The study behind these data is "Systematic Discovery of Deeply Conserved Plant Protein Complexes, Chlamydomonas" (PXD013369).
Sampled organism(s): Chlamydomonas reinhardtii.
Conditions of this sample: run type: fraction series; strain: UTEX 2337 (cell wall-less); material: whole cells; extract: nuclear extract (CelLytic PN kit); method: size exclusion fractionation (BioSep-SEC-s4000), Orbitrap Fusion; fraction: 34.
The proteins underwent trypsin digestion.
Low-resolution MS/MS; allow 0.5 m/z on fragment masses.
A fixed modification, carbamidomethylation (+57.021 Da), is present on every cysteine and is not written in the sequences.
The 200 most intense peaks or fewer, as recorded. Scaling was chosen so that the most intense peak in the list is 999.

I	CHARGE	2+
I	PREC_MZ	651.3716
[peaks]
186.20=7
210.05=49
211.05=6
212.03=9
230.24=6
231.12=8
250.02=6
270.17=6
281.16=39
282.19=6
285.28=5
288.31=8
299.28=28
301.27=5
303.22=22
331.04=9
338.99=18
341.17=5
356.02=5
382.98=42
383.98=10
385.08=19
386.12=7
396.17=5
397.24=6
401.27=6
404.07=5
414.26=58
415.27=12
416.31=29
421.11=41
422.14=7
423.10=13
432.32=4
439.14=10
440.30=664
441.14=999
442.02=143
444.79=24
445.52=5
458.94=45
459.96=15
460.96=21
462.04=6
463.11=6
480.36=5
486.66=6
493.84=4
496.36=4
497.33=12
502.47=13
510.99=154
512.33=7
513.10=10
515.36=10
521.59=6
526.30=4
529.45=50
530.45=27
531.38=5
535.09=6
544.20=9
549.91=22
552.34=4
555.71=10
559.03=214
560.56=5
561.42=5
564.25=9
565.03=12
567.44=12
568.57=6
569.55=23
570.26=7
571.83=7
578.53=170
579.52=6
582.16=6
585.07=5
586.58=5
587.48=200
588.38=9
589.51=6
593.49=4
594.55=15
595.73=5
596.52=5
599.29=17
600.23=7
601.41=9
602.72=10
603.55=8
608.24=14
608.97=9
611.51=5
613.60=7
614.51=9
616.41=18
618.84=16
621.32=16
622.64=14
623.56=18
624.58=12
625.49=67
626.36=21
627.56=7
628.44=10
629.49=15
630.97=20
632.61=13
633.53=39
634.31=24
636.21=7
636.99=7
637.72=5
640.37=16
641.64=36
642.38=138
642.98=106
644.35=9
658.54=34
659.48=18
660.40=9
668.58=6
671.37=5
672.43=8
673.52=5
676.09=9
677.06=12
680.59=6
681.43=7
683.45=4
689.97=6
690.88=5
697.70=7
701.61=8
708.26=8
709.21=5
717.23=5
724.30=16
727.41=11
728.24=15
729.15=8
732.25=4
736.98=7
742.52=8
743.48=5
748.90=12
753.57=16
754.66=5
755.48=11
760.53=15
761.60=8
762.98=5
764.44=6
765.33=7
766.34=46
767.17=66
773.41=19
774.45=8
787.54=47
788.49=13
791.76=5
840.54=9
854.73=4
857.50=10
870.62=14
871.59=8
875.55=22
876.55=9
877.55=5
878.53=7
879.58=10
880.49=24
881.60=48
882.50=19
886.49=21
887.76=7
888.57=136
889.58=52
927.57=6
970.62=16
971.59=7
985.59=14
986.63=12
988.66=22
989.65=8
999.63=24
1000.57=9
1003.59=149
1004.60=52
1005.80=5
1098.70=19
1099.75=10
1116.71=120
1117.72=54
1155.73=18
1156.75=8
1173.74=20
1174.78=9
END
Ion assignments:
303.22 → y2+ +RK
416.31 → y3+ +L
529.45 → y4+ +L
658.54 → y5+ +E
787.54 → y6+ +E
888.57 → y7+ +T
444.79 → y7++
1003.59 → y8+ +D
1116.71 → y9+ +L
559.03 → y9++
299.28 → b3+ +GKL
414.26 → b4+ +D
886.49 → b8+
999.63 → b9+ +L
578.53 → b10++ +R
549.91 → y9-H2O++
281.16 → b3-H2O+
642.38 → precursor-H2O++
415.27 → b4+ M+1
659.48 → y5+ M+1
788.49 → y6+ M+1
889.58 → y7+ M+1
1000.57 → b9+ M+1
1004.60 → y8+ M+1
1117.72 → y9+ M+1
Assignment: GKLDTEELLRK (confident)
Mods: none
Formula: C56H100N16O19
Precursor error: -4.9 ppm
Explained intensity: 26%
From protein: 38 kDa ribosome-associated protein (Rap38, Q6Y682)
Taxon: Chlamydomonas reinhardtii
Neutral mass: 1300.729 Da